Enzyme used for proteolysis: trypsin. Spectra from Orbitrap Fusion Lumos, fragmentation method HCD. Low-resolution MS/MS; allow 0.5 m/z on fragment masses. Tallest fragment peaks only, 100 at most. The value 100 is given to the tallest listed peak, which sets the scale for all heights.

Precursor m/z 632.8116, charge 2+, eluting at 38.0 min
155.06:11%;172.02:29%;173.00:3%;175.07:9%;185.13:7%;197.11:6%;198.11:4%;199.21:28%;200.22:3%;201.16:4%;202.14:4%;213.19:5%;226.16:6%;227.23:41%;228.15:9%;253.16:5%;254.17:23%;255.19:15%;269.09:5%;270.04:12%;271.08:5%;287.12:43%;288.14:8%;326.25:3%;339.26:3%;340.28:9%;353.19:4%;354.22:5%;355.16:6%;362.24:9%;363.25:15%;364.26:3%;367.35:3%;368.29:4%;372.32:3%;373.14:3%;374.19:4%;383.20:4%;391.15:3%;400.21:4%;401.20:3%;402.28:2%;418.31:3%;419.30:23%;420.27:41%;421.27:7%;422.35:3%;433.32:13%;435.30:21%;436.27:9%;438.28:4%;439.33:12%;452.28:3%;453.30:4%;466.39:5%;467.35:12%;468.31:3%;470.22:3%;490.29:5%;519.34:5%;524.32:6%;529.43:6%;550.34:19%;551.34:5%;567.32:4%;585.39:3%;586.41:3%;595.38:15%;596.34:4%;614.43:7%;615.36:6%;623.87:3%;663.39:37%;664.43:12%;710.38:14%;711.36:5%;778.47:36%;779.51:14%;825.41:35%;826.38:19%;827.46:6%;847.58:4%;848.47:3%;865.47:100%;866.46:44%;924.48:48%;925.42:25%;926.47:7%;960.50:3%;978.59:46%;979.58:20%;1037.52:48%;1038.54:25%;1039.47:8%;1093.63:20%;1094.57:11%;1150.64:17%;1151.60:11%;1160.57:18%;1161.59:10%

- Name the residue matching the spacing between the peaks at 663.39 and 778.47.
  The gap comes to 115.08. The residue that fits is aspartate (D), residue mass 115.03.

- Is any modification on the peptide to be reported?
  The answer is no.

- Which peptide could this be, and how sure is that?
  NGDLSDLDFLR
Estimated confidence: very strong, 99%

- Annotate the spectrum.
  175.07	y1
435.30	y3
550.34	y4
663.39	y5
778.47	y6
865.47	y7
433.32	y7^2+
978.59	y8
1093.63	y9
1150.64	y10
172.02	b2
287.12	b3
400.21	b4
418.31	y3-NH3
155.06	b2-NH3
269.09	b3-H2O
270.04	b3-NH3
383.20	b4-NH3
470.22	b5-NH3
623.87	prec-H2O^2+
551.34	y4 M+1
664.43	y5 M+1
779.51	y6 M+1
866.46	y7 M+1
979.58	y8 M+1
1094.57	y9 M+1
1151.60	y10 M+1

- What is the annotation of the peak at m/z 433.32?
  The signal at m/z 433.32 is annotated y7^2+: the last 7 residues (SDLDFLR), charge 2+.

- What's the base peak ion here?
  m/z: 865.47 | Ion: y7 | Description: the last 7 residues (SDLDFLR), charge 1+